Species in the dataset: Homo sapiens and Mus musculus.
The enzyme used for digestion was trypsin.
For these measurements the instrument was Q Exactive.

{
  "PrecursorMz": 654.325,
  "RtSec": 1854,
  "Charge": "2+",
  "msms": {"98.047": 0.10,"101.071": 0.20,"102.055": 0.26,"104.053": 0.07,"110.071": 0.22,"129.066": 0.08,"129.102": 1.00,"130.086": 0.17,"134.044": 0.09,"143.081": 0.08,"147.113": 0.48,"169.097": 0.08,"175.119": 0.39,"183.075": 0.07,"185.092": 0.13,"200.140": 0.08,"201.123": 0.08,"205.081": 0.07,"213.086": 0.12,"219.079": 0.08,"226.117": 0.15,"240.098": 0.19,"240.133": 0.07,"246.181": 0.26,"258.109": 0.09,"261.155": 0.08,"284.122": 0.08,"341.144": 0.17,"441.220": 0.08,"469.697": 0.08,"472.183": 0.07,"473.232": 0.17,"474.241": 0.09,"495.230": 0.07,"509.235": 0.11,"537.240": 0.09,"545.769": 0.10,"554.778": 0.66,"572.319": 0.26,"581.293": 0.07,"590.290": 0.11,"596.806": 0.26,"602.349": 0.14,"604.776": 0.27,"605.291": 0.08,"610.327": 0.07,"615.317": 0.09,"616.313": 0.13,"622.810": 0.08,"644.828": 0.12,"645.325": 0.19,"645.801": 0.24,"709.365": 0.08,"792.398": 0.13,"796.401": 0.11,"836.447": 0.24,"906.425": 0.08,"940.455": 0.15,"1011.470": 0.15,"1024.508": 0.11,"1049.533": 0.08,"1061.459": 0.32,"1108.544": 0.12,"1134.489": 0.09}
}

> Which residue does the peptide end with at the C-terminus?
K (lysine).

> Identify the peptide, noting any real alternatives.
DPAGMPHPETKK
Chance of being right: 99%

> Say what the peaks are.
y1-H2O at 129.102 | y1 at 147.113 | imm(E) at 102.055 | y11^2+ at 596.806 | p-NH3^2+ at 645.801 | y7 at 836.447 | imm(H) at 110.071 | p-H2O^2+ at 645.325 | b4 at 341.144 | y1-NH3 at 130.086 | int PAG at 226.117 | y5 at 602.349 | a2 at 185.092 | b2 at 213.086 | y9 at 1024.508 | b3 at 284.122 | b5 at 472.183 | imm(M) at 104.053

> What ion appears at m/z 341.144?
You are looking at b4 at m/z 341.144, which corresponds to the first 4 residues (DPAG), charge 1+.

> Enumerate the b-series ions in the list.
b2, b3, b4 and b5.

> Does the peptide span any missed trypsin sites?
Cleavage was missed after K11, for a total of 1.

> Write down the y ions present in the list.
y1, y5, y7, y9 and y11.